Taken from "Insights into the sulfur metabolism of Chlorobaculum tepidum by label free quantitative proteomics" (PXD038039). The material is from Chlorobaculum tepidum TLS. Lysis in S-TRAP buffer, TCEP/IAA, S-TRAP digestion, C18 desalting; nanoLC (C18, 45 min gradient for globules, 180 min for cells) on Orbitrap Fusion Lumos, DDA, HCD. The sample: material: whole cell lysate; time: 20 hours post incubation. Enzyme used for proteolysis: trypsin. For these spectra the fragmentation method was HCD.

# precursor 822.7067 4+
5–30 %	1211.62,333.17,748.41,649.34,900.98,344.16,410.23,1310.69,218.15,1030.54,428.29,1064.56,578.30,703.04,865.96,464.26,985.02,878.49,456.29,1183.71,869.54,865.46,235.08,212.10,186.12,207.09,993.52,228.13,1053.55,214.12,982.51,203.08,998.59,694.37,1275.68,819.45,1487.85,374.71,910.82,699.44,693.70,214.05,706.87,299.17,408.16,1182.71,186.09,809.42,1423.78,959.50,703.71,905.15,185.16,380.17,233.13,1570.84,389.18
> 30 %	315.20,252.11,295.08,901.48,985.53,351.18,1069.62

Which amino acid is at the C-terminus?
It is lysine (K).

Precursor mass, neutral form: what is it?
3286.798 Da, obtained as 4 × (m/z − 1.00728).

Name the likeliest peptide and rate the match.
1. HNVINAVAASAVGAHFGLAPAHIAEGLGTLLPAK (99%)

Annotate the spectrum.
y2 (218.15), y3 (315.20), y4 (428.29), y7 (699.44), y9 (869.54), y10 (998.59), y11 (1069.62), y12 (1182.71), y15 (1487.85), b2 (252.11), b3 (351.18), b4 (464.26), b5 (578.30), b6 (649.34), b7 (748.41), b7²⁺ (374.71), b8 (819.45), b8²⁺ (410.23), b14 (1275.68), b15²⁺ (706.87), b18²⁺ (865.46), b19²⁺ (900.98), b21²⁺ (985.02), b22²⁺ (1053.55), b2-NH3 (235.08), b3-H2O (333.17), b10-H2O (959.50), b11-H2O (1030.54), int(NA) (186.09), int(NV-CO) (186.12), int(NV) (214.12), int(IN) (228.13), int(INA) (299.17), b18²⁺ iso1 (865.96), b19²⁺ iso1 (901.48), b21²⁺ iso1 (985.53)
Likely co-fragmented peptide: M(ox)M(ox)IPYGATFLVFADYMKPALR/3 at m/z 823.08, with b2 (295.08), b3 (408.16), y4 (456.29), y7 (878.49), y8 (993.52), y9 (1064.56), y10 (1211.62), y11 (1310.69), y12 (1423.78), y13 (1570.84)